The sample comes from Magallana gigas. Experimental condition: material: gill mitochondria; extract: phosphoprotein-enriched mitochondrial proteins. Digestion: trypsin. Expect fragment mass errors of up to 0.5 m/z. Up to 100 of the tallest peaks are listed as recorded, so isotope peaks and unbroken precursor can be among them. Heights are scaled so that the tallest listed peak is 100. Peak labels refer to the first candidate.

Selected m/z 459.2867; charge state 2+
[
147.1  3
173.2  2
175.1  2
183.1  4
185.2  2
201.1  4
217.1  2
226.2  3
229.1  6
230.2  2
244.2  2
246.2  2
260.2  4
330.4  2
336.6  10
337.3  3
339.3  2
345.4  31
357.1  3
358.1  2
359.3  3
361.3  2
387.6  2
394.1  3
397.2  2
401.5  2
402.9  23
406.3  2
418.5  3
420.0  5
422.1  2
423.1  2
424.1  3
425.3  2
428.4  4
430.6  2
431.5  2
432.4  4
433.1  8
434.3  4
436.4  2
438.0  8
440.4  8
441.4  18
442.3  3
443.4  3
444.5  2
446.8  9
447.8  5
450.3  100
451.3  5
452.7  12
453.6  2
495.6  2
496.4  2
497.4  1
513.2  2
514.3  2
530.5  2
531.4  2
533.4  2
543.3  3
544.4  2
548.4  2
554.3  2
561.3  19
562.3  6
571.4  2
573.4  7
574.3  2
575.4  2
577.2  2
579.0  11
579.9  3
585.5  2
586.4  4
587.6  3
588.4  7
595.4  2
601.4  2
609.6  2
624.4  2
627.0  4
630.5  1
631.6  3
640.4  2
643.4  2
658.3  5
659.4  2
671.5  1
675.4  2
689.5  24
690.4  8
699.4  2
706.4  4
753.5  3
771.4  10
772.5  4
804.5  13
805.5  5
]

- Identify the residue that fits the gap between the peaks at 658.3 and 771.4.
  Subtraction gives 113.1, which matches the residue mass of leucine or isoleucine (L/I) (113.1).

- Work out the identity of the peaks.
  147.1 y1 +K
260.2 y2 +L
359.3 y3 +V
561.3 y5 +TT
689.5 y6 +K
345.4 y6(2+)
804.5 y7 +D
402.9 y7(2+)
229.1 b2 +ID
357.1 b3 +K
658.3 b6 +TTV
771.4 b7 +L
543.3 y5-18
339.3 b3-18
753.5 b7-18
201.1 a2
450.3 p-18(2+)
562.3 y5+i
659.4 b6+i
690.4 y6+i
772.5 b7+i
805.5 y7+i

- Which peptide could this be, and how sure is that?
  * IDKTTVLK	0.99

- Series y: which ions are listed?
  y1, y2, y3, y5, y6 and y7.

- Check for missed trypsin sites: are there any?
  Yes; the enzyme missed 1, after K3.